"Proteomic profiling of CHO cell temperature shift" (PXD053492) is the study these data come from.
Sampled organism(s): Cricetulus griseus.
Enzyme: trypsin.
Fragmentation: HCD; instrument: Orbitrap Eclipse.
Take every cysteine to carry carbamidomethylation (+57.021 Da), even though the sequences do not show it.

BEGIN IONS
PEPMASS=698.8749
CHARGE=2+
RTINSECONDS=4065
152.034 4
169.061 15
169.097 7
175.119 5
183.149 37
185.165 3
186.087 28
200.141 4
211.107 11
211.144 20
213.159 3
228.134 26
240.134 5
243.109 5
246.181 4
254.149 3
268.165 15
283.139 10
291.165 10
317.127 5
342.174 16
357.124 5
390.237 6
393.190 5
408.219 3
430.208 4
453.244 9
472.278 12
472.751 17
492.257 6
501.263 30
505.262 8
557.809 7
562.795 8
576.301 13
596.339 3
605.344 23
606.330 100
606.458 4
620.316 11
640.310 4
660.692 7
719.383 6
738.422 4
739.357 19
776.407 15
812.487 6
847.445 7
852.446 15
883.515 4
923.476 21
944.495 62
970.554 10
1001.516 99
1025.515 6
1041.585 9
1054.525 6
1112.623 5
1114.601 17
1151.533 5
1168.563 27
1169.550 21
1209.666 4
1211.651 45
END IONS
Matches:
  GQPLGPAGVQVSMR (0.90)
Modified residues: none; Chemical formula: C59H101N19O18S; Theoretical neutral mass: 1395.7293 Da; Intensity explained: 61%; Bonds covered: 11 of 13; Observed mass: 1395.735 Da
Assignments: b2-NH3 169.061; internal PA 169.097; y1 175.119; internal PL-CO 183.149; b2 186.087; internal PL 211.144; internal PLG 268.165; b3 283.139; y3 393.190; b5 453.244; y9++ 472.751; y4 492.257; y10++ 501.263; y11++ 557.809; y12++ 606.330; y5 620.316; y6 719.383; y7 776.407; y8 847.445; y9 944.495; y10 1001.516; y11 1114.601; y12 1211.651
Likely also present: VQNMALYADVSGK (2+, m/z 698.35): b2 228.134; y3 291.165; b3 342.174; y4 390.237; y5 505.262; y6 576.301; y7 739.357; y8 852.446; y9 923.476; y10 1054.525; y11 1168.563